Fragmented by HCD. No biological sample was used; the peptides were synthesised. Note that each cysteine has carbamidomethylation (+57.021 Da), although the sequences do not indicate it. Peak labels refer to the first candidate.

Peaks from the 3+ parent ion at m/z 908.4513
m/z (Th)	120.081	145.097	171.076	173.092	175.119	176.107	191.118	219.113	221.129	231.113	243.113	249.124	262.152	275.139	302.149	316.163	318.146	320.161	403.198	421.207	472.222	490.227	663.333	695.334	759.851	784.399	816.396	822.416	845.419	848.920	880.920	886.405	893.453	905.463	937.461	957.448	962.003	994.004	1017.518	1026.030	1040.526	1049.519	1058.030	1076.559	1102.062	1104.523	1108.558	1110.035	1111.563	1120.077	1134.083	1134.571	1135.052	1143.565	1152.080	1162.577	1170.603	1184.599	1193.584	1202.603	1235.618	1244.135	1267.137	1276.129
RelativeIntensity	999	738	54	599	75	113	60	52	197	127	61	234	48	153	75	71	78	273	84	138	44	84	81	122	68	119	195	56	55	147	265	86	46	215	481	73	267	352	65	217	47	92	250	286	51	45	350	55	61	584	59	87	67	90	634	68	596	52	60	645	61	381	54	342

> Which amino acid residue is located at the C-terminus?
It is arginine (R).

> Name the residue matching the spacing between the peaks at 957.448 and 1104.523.
The gap amounts to 147.075; the matching residue is phenylalanine (F) at residue mass 147.068.

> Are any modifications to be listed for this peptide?
Modifications to report: none.

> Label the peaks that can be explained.
| m/z | ion |
|---|---|
| 120.081 | imm(F) |
| 145.097 | a2 |
| 173.092 | b2 |
| 175.119 | y1 |
| 191.118 | internal AF-28 |
| 219.113 | internal AF |
| 221.129 | internal FT-28 |
| 231.113 | internal FT-18 |
| 249.124 | internal FT |
| 262.152 | y2 |
| 302.149 | b3-18 |
| 320.161 | b3 |
| 403.198 | b4-18 |
| 421.207 | b4 |
| 490.227 | b5-18 |
| 695.334 | y11(2+) |
| 759.851 | y12(2+) |
| 816.396 | y13(2+) |
| 880.920 | y14(2+) |
| 937.461 | y15(2+) |
| 957.448 | y8 |
| 994.004 | y16(2+) |
| 1049.519 | y17-17(2+) |
| 1058.030 | y17(2+) |
| 1104.523 | y9 |
| 1108.558 | y18(2+) |
| 1143.565 | y19-17(2+) |
| 1152.080 | y19(2+) |
| 1193.584 | y20-18(2+) |
| 1202.603 | y20(2+) |
| 1267.137 | y21-18(2+) |
| 1276.129 | y21(2+) |

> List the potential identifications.
TAFTSTQLLELEREFSSNMYLSR
Assignment confidence: 99%

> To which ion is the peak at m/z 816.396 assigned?
m/z 816.396 corresponds to y13(2+), i.e. the last 13 residues (LEREFSSNMYLSR), charge 2+.